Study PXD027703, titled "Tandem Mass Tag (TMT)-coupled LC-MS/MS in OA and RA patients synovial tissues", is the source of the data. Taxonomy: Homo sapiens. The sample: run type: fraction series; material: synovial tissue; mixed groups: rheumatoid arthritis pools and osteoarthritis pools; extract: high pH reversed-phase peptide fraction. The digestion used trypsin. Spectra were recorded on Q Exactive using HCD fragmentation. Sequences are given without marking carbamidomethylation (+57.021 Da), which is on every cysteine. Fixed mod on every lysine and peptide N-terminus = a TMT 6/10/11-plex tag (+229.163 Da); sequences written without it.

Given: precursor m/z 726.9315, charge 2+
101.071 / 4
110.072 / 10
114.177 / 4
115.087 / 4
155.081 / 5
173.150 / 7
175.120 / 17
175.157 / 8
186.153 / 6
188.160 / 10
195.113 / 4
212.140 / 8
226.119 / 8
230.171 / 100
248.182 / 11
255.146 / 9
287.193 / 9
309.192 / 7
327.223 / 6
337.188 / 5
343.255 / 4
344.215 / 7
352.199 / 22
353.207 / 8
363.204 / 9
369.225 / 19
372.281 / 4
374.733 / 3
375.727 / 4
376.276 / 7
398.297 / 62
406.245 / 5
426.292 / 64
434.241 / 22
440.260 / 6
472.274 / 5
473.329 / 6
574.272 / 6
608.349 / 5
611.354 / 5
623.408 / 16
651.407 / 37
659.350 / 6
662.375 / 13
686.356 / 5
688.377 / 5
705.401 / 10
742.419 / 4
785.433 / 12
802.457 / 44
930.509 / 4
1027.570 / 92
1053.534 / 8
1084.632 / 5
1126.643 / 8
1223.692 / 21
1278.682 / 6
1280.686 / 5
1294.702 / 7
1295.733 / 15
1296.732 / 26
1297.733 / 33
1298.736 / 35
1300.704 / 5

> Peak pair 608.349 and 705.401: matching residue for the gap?
The spacing of 97.052 matches proline (P), whose residue mass is 97.053.

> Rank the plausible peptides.
1. PVPQPPPAAPPR | almost certain

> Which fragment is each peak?
175.12 -> y1; 369.23 -> y3; 440.26 -> y4; 608.35 -> y6; 705.40 -> y7; 353.21 -> y7(2+); 802.46 -> y8; 930.51 -> y9; 1027.57 -> y10; 1126.64 -> y11; 327.22 -> b1; 426.29 -> b2; 651.41 -> b4; 1084.63 -> b9; 255.15 -> y2-NH3; 352.20 -> y3-NH3; 688.38 -> y7-NH3; 785.43 -> y8-NH3; 398.30 -> a2; 623.41 -> a4; 195.11 -> int PP; 226.12 -> int PQ; 337.19 -> int PPAA; 363.20 -> int PPPA; 434.24 -> int PPPAA; 101.07 -> imm. Q; 230.17 -> whole tag

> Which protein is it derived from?
Angiopoietin-related protein 2 (ANGPTL2, Q9UKU9), residues 212 to 223.

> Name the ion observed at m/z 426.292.
mz=426.292; ion=b2; description=the first 2 residues (PV), charge 1+